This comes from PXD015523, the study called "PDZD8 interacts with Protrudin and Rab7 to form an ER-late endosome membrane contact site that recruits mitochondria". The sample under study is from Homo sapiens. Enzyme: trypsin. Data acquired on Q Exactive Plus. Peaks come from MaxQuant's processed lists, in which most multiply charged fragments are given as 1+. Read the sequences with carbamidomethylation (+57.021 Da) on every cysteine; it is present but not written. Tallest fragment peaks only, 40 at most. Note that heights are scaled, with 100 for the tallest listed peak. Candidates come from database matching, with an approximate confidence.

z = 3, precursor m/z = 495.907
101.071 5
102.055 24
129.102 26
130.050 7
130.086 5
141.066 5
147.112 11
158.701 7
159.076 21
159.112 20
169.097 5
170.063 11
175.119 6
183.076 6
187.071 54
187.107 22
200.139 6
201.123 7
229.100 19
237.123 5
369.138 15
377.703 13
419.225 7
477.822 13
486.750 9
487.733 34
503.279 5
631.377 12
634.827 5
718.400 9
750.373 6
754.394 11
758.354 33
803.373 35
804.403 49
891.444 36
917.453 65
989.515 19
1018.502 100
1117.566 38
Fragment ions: [(175.119, "y1 +R"), (754.394, "y7"), (377.703, "y7 2+"), (917.453, "y8 +Y"), (1018.502, "y9 +T"), (1117.566, "y10 +V"), (183.076, "b2 +[Gln->pyro-Glu]-QA"), (369.138, "b4 +GE"), (803.373, "b8"), (101.071, "Q immonium"), (102.055, "E immonium")]
Top candidate: [Gln->pyro-Glu]-QAGEVTYADAHKGR
Estimated confidence: high
Formula: C63H96N20O22 | Monoisotopic mass: 1484.7008 Da | Share of listed intensity explained: 40% | Source protein: Serine/arginine-rich splicing factor 4 (SRSF4, Q08170) | Protein's organism: Homo sapiens